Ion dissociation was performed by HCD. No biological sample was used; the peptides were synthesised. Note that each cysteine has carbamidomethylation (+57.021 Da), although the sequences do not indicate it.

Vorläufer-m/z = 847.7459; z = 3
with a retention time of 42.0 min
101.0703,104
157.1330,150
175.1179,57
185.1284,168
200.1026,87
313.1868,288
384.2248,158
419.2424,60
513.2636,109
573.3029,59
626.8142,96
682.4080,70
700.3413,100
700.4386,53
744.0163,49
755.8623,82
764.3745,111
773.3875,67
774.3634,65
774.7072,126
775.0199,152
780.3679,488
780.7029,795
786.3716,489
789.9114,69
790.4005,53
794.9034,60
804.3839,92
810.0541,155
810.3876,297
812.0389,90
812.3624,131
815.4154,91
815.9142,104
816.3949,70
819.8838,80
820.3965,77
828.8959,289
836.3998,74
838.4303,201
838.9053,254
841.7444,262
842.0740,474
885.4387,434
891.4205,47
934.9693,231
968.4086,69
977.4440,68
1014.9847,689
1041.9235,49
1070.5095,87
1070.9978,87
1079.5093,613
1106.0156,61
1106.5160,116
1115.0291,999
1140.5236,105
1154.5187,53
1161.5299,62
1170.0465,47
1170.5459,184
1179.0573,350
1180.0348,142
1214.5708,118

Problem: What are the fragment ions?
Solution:
1115.0291  y18++
1014.9847  y16++
1079.5093  y17++
786.3716  y19+++
842.0740  prec-NH3+++
885.4387  b8+
1179.0573  y19++
810.3876  y20+++ 13C
828.8959  y13++
313.1868  b3+
841.7444  prec-H2O+++
934.9693  y15++
1170.5459  y19-NH3++
185.1284  b2+
384.2248  b4+
810.0541  y20+++
157.1330  a2+
1214.5708  y20++
1106.5160  y18-NH3++
764.3745  y12++
513.2636  b5+
101.0703  immonium Q
700.3413  y11++
626.8142  y10++
1070.9978  y17-NH3++
200.1026  int(AQ)
1070.5095  y17-H2O++
755.8623  y12-NH3++
819.8838  y13-H2O++
820.3965  y13-NH3++
1106.0156  y18-H2O++
419.2424  y6++
175.1179  y1+
1170.0465  y19-H2O++

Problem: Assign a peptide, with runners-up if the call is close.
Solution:
1. LAQAECVLEQFGNEDHHKFIR | 99%